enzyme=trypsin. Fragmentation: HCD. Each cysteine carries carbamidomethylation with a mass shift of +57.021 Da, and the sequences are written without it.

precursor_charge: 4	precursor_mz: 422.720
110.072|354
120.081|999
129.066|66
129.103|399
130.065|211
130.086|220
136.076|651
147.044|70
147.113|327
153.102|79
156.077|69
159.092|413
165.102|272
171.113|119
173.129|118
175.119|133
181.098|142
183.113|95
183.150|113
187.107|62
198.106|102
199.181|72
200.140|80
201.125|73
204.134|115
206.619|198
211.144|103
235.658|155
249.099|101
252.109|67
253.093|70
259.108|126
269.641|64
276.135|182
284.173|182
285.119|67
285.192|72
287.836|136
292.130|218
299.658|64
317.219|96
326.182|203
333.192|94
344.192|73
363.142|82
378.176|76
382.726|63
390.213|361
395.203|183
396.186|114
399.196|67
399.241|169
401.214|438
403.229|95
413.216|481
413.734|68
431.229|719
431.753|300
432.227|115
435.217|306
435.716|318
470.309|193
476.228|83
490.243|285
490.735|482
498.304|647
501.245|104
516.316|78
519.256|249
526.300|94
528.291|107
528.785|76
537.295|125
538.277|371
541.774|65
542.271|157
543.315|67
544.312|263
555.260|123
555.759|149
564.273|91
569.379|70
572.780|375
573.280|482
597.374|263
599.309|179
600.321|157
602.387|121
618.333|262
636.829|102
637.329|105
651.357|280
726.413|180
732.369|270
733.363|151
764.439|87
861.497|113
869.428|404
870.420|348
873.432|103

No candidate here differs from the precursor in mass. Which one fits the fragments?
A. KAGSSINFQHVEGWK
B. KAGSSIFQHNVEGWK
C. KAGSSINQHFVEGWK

Option: B; peptide: KAGSSIFQHNVEGWK. The b and y ion matches total 10 for A, 13 for B and 10 for C.

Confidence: 99%
Ion assignments: 110.07: imm. H | 120.08: imm. F | 129.07: int. AG | 129.10: y_1-H2O | 130.09: y_1-NH3 | 147.11: y_1 | 159.09: imm. W | 173.13: int. SI-CO | 183.11: b_2-NH3 | 200.14: b_2 | 201.13: int. SI | 252.11: int. HN | 276.14: int. FQ | 326.18: b_4-H2O | 333.19: y_2 | 344.19: b_4 | 390.21: y_3 | 401.21: b_8-H2O^2+ | 403.23: a_5 | 413.22: b_5-H2O | 431.23: b_5 | 435.22: y_7^2+ | 435.72: y_7^2+ 13C | 490.24: y_8-H2O^2+ | 490.74: y_8-NH3^2+ | 501.25: y_4-H2O | 516.32: a_6 | 519.26: y_4 | 526.30: b_6-H2O | 544.31: b_6 | 564.27: y_9-NH3^2+ | 572.78: y_9^2+ | 573.28: y_9^2+ 13C | 600.32: y_5-H2O | 618.33: y_5 | 732.37: y_6 | 869.43: y_7